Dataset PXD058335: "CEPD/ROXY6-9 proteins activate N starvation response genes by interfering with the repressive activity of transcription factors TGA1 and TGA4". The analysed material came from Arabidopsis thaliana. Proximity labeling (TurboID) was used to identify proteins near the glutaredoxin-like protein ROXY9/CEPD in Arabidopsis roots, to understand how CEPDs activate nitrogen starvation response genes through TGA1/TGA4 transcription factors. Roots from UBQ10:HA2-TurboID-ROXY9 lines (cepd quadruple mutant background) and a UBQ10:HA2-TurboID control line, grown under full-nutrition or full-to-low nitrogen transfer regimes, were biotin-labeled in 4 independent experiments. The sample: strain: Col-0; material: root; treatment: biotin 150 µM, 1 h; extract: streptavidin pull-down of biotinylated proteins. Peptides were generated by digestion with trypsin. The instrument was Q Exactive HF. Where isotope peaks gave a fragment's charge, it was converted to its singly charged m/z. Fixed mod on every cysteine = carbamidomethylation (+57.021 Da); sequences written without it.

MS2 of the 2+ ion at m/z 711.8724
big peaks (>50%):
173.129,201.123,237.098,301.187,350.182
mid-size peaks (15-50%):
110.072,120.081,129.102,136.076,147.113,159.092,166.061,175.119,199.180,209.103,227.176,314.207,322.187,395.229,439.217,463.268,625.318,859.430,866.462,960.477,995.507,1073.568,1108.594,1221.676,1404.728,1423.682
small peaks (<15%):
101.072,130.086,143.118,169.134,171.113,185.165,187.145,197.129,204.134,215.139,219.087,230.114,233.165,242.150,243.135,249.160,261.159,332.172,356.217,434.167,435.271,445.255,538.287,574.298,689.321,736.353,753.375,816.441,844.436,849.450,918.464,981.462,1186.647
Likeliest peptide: [Formyl]-HALITGIDSWPGK
Confidence: 85%
Bond coverage: 10 of 12
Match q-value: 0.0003
Precursor neutral mass: 1421.730 Da
Order not fixed by the main ion series: G6-I7, S9-W10
Peak annotations: 110.072 = immonium H, 129.102 = y(1)-H2O+, 130.086 = y(1)-NH3+, 143.118 = GI-CO internal, 147.113 = y(1)+, 159.092 = immonium W, 166.061 = b(1)+, 171.113 = GI internal, 187.145 = IT-CO internal, 197.129 = IT-H2O internal, 199.180 = LI-CO internal, 204.134 = y(2)+, 209.103 = a(2)+, 215.139 = IT internal, 219.087 = b(2)-H2O+, 227.176 = LI internal, 237.098 = b(2)+, 301.187 = y(3)+, 322.187 = a(3)+, 332.172 = b(3)-H2O+, 350.182 = b(3)+, 435.271 = a(4)+, 445.255 = b(4)-H2O+, 463.268 = b(4)+, 574.298 = y(5)+, 689.321 = y(6)+, 849.450 = b(8)+, 859.430 = y(8)+, 918.464 = b(9)-H2O+, 960.477 = y(9)+, 1073.568 = y(10)+, 1186.647 = y(11)+